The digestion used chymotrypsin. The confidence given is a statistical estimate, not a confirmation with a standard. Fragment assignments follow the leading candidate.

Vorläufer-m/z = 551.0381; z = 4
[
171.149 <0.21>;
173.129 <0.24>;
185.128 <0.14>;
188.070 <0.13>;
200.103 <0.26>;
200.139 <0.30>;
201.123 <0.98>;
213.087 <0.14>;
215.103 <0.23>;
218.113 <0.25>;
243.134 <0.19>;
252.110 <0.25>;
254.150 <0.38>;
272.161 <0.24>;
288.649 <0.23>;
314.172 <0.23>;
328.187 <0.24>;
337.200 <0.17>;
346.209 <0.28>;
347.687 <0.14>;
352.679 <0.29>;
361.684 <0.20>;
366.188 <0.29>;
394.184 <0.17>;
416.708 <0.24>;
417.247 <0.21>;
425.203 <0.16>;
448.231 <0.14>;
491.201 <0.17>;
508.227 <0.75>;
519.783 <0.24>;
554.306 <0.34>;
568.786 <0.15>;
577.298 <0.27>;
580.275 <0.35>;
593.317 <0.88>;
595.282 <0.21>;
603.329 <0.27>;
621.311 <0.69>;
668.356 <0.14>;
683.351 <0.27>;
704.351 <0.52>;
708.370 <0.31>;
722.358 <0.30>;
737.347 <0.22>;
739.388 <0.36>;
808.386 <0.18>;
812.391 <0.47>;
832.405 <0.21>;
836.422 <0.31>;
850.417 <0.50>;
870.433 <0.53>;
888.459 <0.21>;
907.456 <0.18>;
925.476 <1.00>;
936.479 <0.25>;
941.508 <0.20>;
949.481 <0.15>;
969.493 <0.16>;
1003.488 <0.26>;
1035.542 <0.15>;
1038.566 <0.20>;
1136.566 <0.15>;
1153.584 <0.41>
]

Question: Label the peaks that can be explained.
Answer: y2-H2O 200.103; internal AK 200.139; internal VD 215.103; y2 218.113; internal LE 243.134; internal NH 252.110; internal VVD 314.172; internal VDI 328.187; internal HAK 337.200; y3 346.209; b7-H2O^2+ 352.679; b7^2+ 361.684; a4 366.188; b4 394.184; b8-H2O^2+ 416.708; y4 417.247; b5-NH3 491.201; b5 508.227; y9^2+ 519.783; y5 554.306; y10-NH3^2+ 568.786; y10^2+ 577.298; a6 593.317; y16^3+ 603.329; b6 621.311; y6 683.351; b7-H2O 704.351; b7 722.358; y7 812.391; b8-H2O 832.405; b8 850.417; y8-H2O 907.456; y8 925.476; b9 949.481; y9 1038.566; y10-NH3 1136.566; y10 1153.584

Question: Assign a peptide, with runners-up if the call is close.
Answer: AANHNITQVVDILEEHAKQA
Confidence in the match: 99%